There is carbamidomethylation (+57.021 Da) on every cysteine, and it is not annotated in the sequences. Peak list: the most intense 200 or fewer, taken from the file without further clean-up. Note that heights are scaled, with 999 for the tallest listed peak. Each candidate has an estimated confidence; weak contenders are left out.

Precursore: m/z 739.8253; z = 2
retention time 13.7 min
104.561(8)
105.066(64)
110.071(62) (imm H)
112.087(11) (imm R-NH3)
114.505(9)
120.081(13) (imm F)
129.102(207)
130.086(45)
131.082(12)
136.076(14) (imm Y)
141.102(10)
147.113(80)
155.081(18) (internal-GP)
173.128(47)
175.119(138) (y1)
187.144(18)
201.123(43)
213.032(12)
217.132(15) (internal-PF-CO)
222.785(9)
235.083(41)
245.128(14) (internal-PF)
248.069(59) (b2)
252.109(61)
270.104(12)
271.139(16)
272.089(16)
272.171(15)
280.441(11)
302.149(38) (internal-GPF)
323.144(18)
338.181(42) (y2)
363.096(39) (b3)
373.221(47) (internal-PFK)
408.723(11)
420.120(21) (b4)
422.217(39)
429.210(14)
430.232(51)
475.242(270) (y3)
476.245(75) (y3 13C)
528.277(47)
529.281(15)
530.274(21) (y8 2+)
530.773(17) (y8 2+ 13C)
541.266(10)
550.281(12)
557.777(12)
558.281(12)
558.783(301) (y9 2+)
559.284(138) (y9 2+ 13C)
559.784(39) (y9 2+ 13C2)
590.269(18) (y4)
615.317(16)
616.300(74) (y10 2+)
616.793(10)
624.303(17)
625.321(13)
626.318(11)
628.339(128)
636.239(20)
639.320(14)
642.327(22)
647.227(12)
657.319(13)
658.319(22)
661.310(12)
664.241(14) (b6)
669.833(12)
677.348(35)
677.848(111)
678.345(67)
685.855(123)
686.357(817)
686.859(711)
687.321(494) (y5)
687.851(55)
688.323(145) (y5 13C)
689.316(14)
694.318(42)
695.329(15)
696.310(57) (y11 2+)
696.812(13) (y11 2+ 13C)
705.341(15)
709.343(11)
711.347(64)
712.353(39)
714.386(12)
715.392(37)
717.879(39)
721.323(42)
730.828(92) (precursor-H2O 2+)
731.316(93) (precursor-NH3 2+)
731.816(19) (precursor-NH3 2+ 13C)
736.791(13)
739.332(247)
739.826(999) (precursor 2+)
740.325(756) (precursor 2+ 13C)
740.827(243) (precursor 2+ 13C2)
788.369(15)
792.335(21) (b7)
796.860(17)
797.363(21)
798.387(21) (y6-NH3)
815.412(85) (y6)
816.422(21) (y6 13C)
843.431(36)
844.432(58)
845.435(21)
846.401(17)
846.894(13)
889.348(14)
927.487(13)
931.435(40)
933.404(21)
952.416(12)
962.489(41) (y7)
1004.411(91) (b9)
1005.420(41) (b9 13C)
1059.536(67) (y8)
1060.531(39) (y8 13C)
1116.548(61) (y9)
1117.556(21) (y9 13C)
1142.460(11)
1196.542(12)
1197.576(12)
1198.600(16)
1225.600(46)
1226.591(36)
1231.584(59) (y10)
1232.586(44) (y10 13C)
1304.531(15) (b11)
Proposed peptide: SCDGPFKPDHYR
Estimated confidence: 99%
Modified residues: only the fixed ones
Chemical formula: C64H91N19O20S
Precursor error: -3.2 ppm
Cleavages seen: 11 of 11
Protein match: Adenosylhomocysteinase (AHCY, P23526)
Protein's organism: Homo sapiens
Neutral mass: 1477.636 Da
Stretches of unproven order: none

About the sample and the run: Sample species: Homo sapiens. Experimental condition: run type: fraction series; strain: MHCC97H; material: cells; health: hepatocellular carcinoma; method: Q Exactive, data-dependent LC-MS/MS; fraction: fraction 22. The method of fragmentation was HCD.